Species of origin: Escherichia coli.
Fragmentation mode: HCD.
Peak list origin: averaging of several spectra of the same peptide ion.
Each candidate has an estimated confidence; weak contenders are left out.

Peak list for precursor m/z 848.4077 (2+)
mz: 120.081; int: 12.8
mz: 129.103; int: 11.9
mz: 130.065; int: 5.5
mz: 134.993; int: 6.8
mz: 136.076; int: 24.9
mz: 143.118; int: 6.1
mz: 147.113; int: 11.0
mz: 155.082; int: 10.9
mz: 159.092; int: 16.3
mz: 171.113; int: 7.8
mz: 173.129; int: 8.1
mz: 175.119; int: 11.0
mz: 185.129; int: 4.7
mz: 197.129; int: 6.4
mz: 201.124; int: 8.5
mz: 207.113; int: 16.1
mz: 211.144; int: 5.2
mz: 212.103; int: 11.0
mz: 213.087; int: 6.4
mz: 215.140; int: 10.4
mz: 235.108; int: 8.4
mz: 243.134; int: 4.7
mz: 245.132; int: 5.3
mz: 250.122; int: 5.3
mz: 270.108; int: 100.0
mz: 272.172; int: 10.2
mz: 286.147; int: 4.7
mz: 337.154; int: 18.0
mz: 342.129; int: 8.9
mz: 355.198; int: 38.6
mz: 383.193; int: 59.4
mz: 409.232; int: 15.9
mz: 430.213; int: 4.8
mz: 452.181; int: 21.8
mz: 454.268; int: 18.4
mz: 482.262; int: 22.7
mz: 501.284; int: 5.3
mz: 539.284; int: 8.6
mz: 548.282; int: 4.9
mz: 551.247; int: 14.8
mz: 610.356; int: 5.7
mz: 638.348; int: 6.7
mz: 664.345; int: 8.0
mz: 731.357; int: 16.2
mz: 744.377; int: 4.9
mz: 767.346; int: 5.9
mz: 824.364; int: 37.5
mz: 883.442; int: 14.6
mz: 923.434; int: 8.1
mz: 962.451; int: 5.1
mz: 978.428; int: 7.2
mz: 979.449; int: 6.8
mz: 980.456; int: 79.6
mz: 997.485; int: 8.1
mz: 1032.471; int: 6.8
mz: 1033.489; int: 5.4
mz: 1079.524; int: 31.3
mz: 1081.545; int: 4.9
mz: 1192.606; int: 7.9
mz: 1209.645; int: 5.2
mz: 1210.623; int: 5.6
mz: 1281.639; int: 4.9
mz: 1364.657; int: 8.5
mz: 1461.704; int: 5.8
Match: YAPGDLVGVGCIVDSCK, probability 0.99
Modified residues: none | Molecular formula: C73H118N18O24S2 | Monoisotopic mass: 1694.8008 Da | Intensity explained: 60% | Cleavages seen: 13 of 16 | Stretches of unproven order: Y1-A2, G4-D5, C11-I12
Annotated peaks: y1-H2O 129.103, imm. Y 136.076, y1 147.113, a2 207.113, b2 235.108, y2 250.122, int. PGD 270.108, y3 337.154, int. PGDL 383.193, y4 452.181, int. PGDLV 482.262, int. PGDLVG 539.284, y5 551.247, y15²⁺ 731.357, y7 767.346, y8 824.364, y9 923.434, y10-H2O 962.451, y10 980.456, y11 1079.524, y12 1192.606, y14 1364.657, y15 1461.704